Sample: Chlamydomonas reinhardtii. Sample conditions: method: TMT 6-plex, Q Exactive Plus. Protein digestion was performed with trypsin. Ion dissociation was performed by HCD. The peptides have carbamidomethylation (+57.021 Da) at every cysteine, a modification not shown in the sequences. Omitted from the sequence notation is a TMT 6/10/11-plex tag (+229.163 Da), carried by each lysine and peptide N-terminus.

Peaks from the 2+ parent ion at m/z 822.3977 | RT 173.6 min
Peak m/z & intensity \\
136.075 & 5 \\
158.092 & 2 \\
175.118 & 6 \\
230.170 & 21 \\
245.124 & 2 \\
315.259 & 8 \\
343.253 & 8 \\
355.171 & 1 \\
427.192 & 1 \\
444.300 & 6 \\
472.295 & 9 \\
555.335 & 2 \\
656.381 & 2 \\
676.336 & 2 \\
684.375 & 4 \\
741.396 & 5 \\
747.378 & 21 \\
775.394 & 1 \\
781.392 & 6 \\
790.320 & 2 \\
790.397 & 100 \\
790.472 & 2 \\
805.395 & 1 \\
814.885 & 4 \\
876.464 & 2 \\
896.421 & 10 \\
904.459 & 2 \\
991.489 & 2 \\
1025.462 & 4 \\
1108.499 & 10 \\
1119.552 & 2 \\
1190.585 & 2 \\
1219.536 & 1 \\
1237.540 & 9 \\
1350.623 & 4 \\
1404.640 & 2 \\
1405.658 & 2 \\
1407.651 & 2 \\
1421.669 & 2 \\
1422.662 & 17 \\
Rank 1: LEM[Oxidation]EGYSQAQSR
Assignment confidence: secure
Monoisotopic mass: 1642.7824 Da
Precursor error: -0.9 ppm
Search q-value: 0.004
Neutral mass: 1642.781 Da
Order not shown by the fragments: S7-S11
Peak assignments: 790.397 [parent-CH4SO 2+] | 230.170 [whole tag] | 896.421 [y_8] | 1108.499 [y_10-CH4SO] | 1237.540 [y_11-CH4SO] | 472.295 [b_2] | 343.253 [b_1] | 315.259 [a_1] | 175.118 [y_1] | 444.300 [a_2] | 136.075 [immonium Y] | 741.396 [b_5-CH4SO] | 684.375 [b_4-CH4SO] | 1025.462 [y_9] | 904.459 [b_6-CH4SO] | 245.124 [y_2-NH3] | 555.335 [b_3-CH4SO] | 991.489 [b_7-CH4SO] | 1119.552 [b_8-CH4SO] | 158.092 [y_1-NH3] | 676.336 [y_6] | 1190.585 [b_9-CH4SO] | 805.395 [b_5]